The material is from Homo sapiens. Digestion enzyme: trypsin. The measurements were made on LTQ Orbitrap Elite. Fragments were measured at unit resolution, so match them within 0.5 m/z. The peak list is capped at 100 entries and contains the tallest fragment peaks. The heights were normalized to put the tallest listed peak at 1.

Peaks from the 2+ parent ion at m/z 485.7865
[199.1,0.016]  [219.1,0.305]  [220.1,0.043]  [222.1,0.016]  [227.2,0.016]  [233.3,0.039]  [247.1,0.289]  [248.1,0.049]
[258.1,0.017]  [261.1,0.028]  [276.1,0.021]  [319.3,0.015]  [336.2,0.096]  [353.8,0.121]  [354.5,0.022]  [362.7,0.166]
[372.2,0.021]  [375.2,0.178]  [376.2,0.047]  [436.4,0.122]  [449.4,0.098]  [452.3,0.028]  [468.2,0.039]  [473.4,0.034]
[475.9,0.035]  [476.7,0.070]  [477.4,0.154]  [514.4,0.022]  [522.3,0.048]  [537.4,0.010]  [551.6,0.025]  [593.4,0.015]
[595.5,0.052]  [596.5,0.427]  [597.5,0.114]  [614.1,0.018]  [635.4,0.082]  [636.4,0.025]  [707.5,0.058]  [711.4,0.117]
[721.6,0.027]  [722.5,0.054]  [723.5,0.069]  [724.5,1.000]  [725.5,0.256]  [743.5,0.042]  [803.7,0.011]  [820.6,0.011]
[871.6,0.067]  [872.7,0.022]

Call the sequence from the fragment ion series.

Precursor (2+) at m/z 485.7865: neutral mass 969.558 Da.

The y series goes from the C-terminus, and its starting value is water plus a proton (19.018):
y? 336.2: +317.2 = a gap that fits M + W (order open)
y? 449.4: +113.2 = L/I
y? 596.5: +147.1 = F
y? 724.5: +128.0 = K/Q
y? 871.6: +147.1 = F
From the end of the y ladder to the whole peptide (MH+): 99.0 = V

b ladder from the N-terminus, baseline proton = 1.007:
b2 247.1: +246.1 = a gap that fits D + M, or F + V, or M(+15.99) + V (order open)
b3 375.2: +128.1 = K/Q
b4 522.3: +147.1 = F
b5 635.4: +113.1 = L/I
Going from the last b ion to the whole peptide (MH+ minus water): 317.2 = a gap that fits M + W (order open)

The steps fix VF(K/Q)FL[317.2], where a mass stands for residues that they leave open. L stands for leucine or isoleucine, which have the same mass.

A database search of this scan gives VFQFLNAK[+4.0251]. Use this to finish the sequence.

NAK[+4.0251] weighs 317.200, for the gap of 317.2.
Calculated mass 969.559 Da; observed 969.558 Da.

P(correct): 99%
Matched peaks: [(336.2, "y_3"), (449.4, "y_4"), (596.5, "y_5"), (724.5, "y_6"), (362.7, "y_6^2+"), (871.6, "y_7"), (436.4, "y_7^2+"), (247.1, "b_2"), (375.2, "b_3"), (522.3, "b_4"), (635.4, "b_5"), (707.5, "y_6-NH3"), (219.1, "a_2"), (376.2, "b_3 isotope"), (597.5, "y_5 isotope"), (636.4, "b_5 isotope"), (725.5, "y_6 isotope"), (872.7, "y_7 isotope")]